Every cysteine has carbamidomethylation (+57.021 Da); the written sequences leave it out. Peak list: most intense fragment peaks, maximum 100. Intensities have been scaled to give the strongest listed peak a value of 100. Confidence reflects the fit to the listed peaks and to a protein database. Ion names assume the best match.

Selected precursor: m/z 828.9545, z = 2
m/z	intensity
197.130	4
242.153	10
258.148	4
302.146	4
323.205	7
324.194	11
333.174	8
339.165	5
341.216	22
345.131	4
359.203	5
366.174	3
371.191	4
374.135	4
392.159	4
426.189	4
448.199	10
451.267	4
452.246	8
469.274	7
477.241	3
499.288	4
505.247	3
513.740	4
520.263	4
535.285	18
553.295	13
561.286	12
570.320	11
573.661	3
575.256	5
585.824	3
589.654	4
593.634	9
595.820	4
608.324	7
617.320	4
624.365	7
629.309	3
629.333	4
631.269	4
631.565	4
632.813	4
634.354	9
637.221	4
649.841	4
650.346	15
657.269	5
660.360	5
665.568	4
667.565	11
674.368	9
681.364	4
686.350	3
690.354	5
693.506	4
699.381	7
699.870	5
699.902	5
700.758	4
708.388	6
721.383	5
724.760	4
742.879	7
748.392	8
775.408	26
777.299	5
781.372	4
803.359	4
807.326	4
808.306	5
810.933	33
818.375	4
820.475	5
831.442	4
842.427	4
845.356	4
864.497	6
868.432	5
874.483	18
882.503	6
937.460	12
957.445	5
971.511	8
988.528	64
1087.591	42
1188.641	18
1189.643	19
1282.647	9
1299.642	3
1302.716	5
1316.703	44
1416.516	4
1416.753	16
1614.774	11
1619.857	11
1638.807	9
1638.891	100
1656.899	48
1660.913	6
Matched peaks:
333.17 → y3
448.20 → y4
561.29 → y5
674.37 → y6
775.41 → y7
874.48 → y8
988.53 → y9
1087.59 → y10
1188.64 → y11
1316.70 → y12
708.39 → y13++
242.15 → b2
341.22 → b3
469.27 → b4
570.32 → b5
882.50 → b8
258.15 → y2-H2O
971.51 → y9-NH3
585.82 → y11-H2O++
649.84 → y12-H2O++
650.35 → y12-NH3++
699.38 → y13-H2O++
699.87 → y13-NH3++
323.21 → b3-H2O
324.19 → b3-NH3
451.27 → b4-H2O
452.25 → b4-NH3
553.30 → b5-NH3
864.50 → b8-H2O
1656.90 → precursor
1189.64 → y11 M+1
Peptide candidates:
* QLVQTVNVTIIDGEK | near certain
Backbone bonds with an ion: 11 of 14
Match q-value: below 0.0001
From protein: A-kinase anchoring protein 12 (AKAP12, A0A3Q1MSB2)
Measured neutral mass: 1655.894 Da
Order not fixed by the main ion series: Q1-L2, G13-K15

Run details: organism=Bos taurus. Proteins were cut into peptides with trypsin. The spectra were recorded on timsTOF Pro.